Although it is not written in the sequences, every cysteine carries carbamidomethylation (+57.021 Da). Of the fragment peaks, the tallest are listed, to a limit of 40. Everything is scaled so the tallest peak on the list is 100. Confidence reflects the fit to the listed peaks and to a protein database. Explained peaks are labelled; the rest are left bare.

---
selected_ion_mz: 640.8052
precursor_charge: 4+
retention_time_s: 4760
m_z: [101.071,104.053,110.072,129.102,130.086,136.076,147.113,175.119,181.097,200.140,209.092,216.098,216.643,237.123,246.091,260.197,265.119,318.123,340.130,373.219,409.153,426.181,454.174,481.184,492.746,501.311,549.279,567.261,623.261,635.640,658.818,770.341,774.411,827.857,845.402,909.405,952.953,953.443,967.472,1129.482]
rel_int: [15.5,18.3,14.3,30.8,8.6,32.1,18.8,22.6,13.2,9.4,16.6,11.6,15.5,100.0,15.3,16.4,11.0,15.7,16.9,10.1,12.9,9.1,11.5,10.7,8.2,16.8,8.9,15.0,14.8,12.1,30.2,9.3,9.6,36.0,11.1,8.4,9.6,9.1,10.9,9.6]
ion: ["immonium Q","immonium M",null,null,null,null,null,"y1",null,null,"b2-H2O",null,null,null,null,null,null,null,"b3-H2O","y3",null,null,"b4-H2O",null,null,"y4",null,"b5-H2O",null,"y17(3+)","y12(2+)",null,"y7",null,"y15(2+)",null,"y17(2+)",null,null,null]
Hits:
1) EPMNLASQMNKPGMQESADKPTR (90%)
Modified residues: none; Monoisotopic mass: 2559.1880 Da; Protein: Protein SCAI (SCAI, Q8N9R8); Species: Homo sapiens; Order not shown by the fragments: E1-A6, S7-Q8, M9-K11, P12-E16, S17-D19, P21-T22

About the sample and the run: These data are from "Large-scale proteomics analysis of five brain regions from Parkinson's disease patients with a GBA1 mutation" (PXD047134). The biological material was derived from Homo sapiens. Experimental condition: material: brain tissue; clinical group: control. Peptides were generated by digestion with trypsin. Acquired on Q Exactive HF with HCD.